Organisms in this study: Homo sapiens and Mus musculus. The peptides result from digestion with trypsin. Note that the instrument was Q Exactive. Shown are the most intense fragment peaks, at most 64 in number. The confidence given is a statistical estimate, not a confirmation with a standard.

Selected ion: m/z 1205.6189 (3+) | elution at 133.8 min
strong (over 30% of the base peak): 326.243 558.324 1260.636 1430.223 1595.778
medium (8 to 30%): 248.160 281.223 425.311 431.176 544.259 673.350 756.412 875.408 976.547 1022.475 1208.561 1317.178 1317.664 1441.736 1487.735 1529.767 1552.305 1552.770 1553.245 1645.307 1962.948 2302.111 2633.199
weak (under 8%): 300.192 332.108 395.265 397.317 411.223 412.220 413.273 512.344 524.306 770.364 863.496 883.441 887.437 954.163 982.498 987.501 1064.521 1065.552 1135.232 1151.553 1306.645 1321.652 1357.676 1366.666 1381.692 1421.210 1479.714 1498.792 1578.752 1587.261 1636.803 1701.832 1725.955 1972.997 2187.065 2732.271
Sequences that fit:
- VLIVSEDPELPYMRPPLSKELWFSDDPNVTK, 99%
Mods: none | Elemental formula: C166H256N38O50S | Intensity explained: 69% | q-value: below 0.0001 | Order taken from the database: V1-L2, P11-R14, P15-E20, S24-D25, P27-V29, T30-K31
Fragment assignments:
248.160  y(2)
558.324  y(5)
673.350  y(6)
875.408  y(8)
1022.475  y(9)
1208.561  y(10)
1321.652  y(11)
1972.997  y(17)
1260.636  y(21) 2+
1317.178  y(22) 2+
1381.692  y(23) 2+
1430.223  y(24) 2+
1487.735  y(25) 2+
1595.778  y(27) 2+
1645.307  y(28) 2+
1701.832  y(29) 2+
326.243  b(3)
425.311  b(4)
512.344  b(5)
756.412  b(7)
982.498  b(9)
770.364  y(7)-H2O
1421.210  y(24)-H2O 2+
1587.261  y(27)-NH3 2+
1636.803  y(28)-NH3 2+
397.317  a(4)
300.192  internal IVS
332.108  internal SED
412.220  internal PNVT
413.273  internal LIVS
431.176  internal VSED